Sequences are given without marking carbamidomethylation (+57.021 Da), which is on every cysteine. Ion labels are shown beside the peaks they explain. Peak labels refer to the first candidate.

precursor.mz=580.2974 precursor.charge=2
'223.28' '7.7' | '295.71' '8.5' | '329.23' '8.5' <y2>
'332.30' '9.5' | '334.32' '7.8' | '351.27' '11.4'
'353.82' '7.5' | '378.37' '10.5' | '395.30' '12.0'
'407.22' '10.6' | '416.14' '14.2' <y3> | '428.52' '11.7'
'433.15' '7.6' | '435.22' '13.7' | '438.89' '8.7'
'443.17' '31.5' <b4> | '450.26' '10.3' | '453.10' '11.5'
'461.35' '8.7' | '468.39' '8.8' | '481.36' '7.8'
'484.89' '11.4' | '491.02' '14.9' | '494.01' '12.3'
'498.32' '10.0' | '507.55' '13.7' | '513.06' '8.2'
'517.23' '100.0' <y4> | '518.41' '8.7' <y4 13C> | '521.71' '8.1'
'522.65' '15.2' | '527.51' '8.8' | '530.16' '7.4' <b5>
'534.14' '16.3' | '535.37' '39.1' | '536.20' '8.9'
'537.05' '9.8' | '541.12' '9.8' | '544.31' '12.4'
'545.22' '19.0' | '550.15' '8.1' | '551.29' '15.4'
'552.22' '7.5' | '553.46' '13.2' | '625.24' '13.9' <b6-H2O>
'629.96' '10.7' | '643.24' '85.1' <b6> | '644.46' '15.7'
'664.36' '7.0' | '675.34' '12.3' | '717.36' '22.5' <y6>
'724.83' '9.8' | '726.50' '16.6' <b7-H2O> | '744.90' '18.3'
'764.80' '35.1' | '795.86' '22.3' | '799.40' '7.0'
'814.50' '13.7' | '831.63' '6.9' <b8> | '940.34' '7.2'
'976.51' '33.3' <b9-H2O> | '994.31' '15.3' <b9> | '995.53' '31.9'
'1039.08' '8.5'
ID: LSLESLTSYF 99%
Mods: none
Chemical formula: C54H82N10O18
Precursor error: -0.5 ppm
Protein's organism: Homo sapiens
Stretches of unproven order: L1-E4

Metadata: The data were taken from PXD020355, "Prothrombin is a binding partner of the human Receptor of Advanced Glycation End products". This one is from Homo sapiens. The sample: material: plasma; extract: pull-down eluate, SDS-PAGE gel band, trypsin and chymotrypsin in-gel digest; fraction: gel spot 60. The digest was prepared with trypsin. The mass spectrometer used was LTQ Orbitrap, with CID as the fragmentation method. Fragment m/z values are accurate only to about 0.5.